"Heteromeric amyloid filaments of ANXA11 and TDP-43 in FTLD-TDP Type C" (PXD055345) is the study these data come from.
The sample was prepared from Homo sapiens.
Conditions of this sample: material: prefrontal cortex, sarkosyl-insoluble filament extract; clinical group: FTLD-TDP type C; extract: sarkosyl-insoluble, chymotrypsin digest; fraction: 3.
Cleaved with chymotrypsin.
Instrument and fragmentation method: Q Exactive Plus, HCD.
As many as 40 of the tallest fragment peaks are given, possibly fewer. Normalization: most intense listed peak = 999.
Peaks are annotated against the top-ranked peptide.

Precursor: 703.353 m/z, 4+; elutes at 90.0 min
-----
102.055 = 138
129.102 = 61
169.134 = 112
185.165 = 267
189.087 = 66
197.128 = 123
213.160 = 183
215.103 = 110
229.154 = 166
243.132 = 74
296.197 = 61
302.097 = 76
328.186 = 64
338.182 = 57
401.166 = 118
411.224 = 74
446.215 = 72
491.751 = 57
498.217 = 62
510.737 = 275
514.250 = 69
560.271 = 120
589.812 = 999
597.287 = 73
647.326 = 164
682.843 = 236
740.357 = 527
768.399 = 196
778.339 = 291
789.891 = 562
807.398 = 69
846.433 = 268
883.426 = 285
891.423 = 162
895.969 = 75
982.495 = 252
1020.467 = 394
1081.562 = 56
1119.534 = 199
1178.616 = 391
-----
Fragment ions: 589.812 = y10²⁺; 789.891 = y14²⁺; 740.357 = y13²⁺; 1020.467 = b9; 1178.616 = y10; 778.339 = b7; 883.426 = y7; 510.737 = b9²⁺; 846.433 = y15²⁺; 185.165 = internal VL-CO; 982.495 = y8; 682.843 = y12²⁺; 1119.534 = b10; 768.399 = y6; 213.160 = internal VL; 647.326 = y11²⁺; 891.423 = b8; 102.055 = Imm-E; 197.128 = internal PV; 560.271 = b10²⁺; 401.166 = internal VDAD; 169.134 = internal PV-CO; 215.103 = internal VD; 302.097 = internal DAD; 895.969 = y16²⁺; 411.224 = internal DPVV; 243.132 = internal EI; 446.215 = b8²⁺; 189.087 = b2; 328.186 = internal LVD; 296.197 = internal PVV; 338.182 = y2; 491.751 = y8²⁺; 1081.562 = y9
Proposed sequence: TSNKSMEIEVLVDADPVVDSSQKRY
P(correct): 0.99
Modifications: none | Cleavages seen: 15 of 24 | Stretches of unproven order: T1-S2, N3-E7, S20-K23, R24-Y25